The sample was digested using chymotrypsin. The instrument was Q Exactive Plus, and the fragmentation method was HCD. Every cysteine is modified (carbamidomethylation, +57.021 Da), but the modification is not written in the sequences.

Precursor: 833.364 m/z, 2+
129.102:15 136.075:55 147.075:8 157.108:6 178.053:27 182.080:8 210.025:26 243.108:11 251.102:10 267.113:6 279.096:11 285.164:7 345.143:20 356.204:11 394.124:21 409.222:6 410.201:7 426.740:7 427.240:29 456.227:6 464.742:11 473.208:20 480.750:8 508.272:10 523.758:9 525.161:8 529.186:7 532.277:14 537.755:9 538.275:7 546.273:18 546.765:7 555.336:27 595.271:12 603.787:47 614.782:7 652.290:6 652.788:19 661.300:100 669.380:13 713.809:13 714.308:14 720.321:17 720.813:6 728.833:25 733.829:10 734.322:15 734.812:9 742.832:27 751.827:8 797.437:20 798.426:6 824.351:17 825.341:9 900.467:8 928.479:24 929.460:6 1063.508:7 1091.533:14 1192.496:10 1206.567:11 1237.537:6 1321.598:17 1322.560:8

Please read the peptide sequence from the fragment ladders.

The neutral mass calculated from the precursor m/z 833.364 and charge 2+ is 1664.713 Da.

b ladder, starting at 1.007 for a proton, read from the N-terminus:
b2 285.164: +284.157 = possibly Q + R
b3 356.204: +71.040 = A
b4 427.240: +71.036 = A
b5 555.336: +128.096 = K
b6 669.380: +114.044 = N
b7 797.437: +128.057 = Q
b8 928.479: +131.042 = M
b9 1091.533: +163.054 = Y
b10 1206.567: +115.034 = D
b11 1321.598: +115.031 = D
From the final b ion to the full peptide (MH+, water subtracted): 326.11 = possibly Y + Y

Combined: {284.157}AAKNQMYDD{326.11}. These steps give only the mass of each gap.

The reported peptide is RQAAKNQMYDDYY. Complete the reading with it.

- RQ: calculated 284.160, observed 284.157
- YY: calculated 326.127, observed 326.11
Peptide mass: 1664.725 Da (calculated).

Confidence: 90%
Peak labels: 136.075: imm(Y); 182.080: y1; 243.108: int NQ; 251.102: int YD-CO; 279.096: int YD; 285.164: b2; 345.143: y2; 356.204: b3; 394.124: int YDD; 427.240: b4; 456.227: b8-NH3++; 464.742: b8++; 525.161: int MYDD; 537.755: b9-NH3++; 546.273: b9++; 555.336: b5; 595.271: b10-NH3++; 603.787: b10++; 652.290: b11-H2O++; 652.788: b11-NH3++; 661.300: b11++; 669.380: b6; 733.829: b12-H2O++; 734.322: b12-NH3++; 742.832: b12++; 797.437: b7; 928.479: b8; 1091.533: b9; 1206.567: b10; 1321.598: b11